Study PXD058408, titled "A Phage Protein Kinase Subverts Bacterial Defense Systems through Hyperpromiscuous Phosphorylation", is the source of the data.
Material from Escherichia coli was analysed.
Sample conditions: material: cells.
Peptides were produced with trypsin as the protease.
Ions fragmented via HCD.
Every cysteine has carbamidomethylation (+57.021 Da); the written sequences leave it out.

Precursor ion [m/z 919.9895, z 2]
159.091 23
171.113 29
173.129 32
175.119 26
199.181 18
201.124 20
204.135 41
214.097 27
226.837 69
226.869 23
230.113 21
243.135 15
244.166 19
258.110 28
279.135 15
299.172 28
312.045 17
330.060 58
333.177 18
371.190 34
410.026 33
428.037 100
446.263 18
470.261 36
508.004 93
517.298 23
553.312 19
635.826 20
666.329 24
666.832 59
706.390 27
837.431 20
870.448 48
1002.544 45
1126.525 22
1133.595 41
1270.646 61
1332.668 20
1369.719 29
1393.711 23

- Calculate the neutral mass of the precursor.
  M = (m/z − 1.00728) × 2 = 1837.964 Da.

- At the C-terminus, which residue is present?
  K, lysine.

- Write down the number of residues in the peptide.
  Residue count: 18.

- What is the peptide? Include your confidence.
  GAEIVVHMGIDTVALEGK
Match probability: 99%

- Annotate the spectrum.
  y2: 204.14
a3: 230.11
b3: 258.11
y3: 333.18
b4: 371.19
y4: 446.26
b5: 470.26
y5: 517.30
y12++: 635.83
b7: 706.39
b8: 837.43
y10: 1002.54
y11: 1133.60
y12: 1270.65
y13: 1369.72
b14: 1393.71